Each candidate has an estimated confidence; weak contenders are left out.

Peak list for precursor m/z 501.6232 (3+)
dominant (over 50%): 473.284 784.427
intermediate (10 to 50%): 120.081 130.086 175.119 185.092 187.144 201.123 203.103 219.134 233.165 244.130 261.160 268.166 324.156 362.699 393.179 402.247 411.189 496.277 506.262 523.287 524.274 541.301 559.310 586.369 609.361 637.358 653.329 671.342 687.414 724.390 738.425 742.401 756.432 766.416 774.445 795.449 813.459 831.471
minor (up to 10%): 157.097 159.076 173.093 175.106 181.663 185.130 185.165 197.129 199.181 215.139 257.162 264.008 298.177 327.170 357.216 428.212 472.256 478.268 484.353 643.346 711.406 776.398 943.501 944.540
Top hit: TTLTAALGSTLAQVR (secure, 99%)
Molecular formula: C64H115N19O22; Theoretical neutral mass: 1501.8464 Da; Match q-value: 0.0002; From protein: ESX-1 secretion-associated protein EspI (espI, P9WJC5); Residues: 431-445; Protein's organism: Mycobacterium tuberculosis; Measured neutral mass: 1501.848 Da
Labelled peaks: 175.106 -> a2, 175.119 -> y1, 185.092 -> b2-H2O, 203.103 -> b2, 244.130 -> internal TAA, 257.162 -> y2-NH3, 298.177 -> b3-H2O, 357.216 -> internal LTAA, 402.247 -> y3, 473.284 -> y4, 541.301 -> b6-H2O, 559.310 -> b6, 586.369 -> y5, 687.414 -> y6, 711.406 -> b8-H2O, 756.432 -> y7-H2O, 774.445 -> y7, 813.459 -> y8-H2O, 831.471 -> y8

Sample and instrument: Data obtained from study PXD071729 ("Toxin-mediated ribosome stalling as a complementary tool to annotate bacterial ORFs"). Organism: Mycobacterium tuberculosis H37Rv. Peptides were generated by digestion with trypsin. Data acquired on Orbitrap Eclipse.